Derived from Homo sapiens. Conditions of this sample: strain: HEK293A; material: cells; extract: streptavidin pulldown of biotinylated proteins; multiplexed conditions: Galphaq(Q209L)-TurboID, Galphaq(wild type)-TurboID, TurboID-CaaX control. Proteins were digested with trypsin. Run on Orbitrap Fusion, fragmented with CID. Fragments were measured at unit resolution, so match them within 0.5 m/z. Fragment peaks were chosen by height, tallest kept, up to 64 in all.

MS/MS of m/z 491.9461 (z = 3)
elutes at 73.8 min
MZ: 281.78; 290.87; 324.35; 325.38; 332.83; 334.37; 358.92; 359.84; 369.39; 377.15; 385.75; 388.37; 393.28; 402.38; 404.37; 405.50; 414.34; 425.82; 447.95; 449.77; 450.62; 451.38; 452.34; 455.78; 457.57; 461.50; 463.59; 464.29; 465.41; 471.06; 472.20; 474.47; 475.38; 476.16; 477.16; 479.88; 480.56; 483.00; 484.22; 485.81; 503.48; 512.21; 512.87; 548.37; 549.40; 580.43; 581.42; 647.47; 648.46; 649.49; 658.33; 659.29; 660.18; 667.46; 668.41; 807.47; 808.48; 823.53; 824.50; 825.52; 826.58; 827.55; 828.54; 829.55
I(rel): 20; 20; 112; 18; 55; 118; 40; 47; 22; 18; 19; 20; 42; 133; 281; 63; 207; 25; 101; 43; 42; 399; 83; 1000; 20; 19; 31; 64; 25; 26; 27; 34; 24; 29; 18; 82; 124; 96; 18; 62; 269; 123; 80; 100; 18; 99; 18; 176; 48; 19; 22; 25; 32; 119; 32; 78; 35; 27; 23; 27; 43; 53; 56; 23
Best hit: [+304.2071]-ATAVC[+57.0215]SEK[+304.2071] (99%)
Chemical formula: C50[13C]14H110N12[15N]4O20S
Mass error: +0.7 ppm
Backbone bonds with an ion: 5 of 7
From protein: Synergin gamma (SYNRG, Q9UMZ2)
Position in protein: 1190-1197
Neutral mass: 1472.816 Da
Residues whose order the peaks leave open: A1-A3
Explained peaks: 324.35: b4++ | 334.37: y3++ | 404.37: b5++ | 414.34: y4++ | 447.95: b6++ | 451.38: y1 | 452.34: y1 isotope | 503.48: b7-H2O++ | 512.21: b7++ | 548.37: b3 | 549.40: b3 isotope | 580.43: y2 | 581.42: y2 isotope | 647.47: b4 | 648.46: b4 isotope | 667.46: y3 | 668.41: y3 isotope | 807.47: b5 | 808.48: b5 isotope | 827.55: y4